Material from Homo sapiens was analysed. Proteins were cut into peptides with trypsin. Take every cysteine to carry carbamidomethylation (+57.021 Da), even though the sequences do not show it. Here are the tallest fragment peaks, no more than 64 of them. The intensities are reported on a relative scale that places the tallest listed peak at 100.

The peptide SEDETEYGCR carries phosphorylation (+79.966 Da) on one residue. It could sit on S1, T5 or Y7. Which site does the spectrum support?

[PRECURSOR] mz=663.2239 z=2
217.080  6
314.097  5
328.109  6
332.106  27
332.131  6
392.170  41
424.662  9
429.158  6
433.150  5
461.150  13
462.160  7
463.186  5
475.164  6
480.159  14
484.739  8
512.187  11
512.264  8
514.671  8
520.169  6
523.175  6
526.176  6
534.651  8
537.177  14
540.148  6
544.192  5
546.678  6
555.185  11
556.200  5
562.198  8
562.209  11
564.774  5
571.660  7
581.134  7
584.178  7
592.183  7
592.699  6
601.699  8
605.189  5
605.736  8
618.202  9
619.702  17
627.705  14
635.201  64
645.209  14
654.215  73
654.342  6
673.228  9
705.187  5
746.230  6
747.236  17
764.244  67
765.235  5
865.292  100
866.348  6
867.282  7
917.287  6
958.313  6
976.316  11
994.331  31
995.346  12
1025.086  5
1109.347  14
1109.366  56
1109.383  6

The modification lies on Y7, hence SEDETEY[Phospho]GCR. Evidence: b5 at 562.198, y4 at 635.201 and y5 at 764.244. Fits Y7. Does not fit T5. A modification at Y7 accounts for y4 at 635.201, y5 at 764.244 and y6 at 865.292, whereas one at S1 does not.

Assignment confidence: 0.99
Marked peaks: 392.170 -> y3, 635.201 -> y4, 764.244 -> y5, 865.292 -> y6, 433.150 -> y6(2+), 994.331 -> y7, 1109.366 -> y8, 555.185 -> y8(2+), 619.702 -> y9(2+), 217.080 -> b2, 332.106 -> b3, 461.150 -> b4, 562.198 -> b5, 746.230 -> y5-H2O, 976.316 -> y7-H2O, 546.678 -> y8-NH3(2+), 314.097 -> b3-H2O, 544.192 -> b5-H2O, 673.228 -> b6-H2O, 654.215 -> precursor-H2O(2+), 475.164 -> int. EDET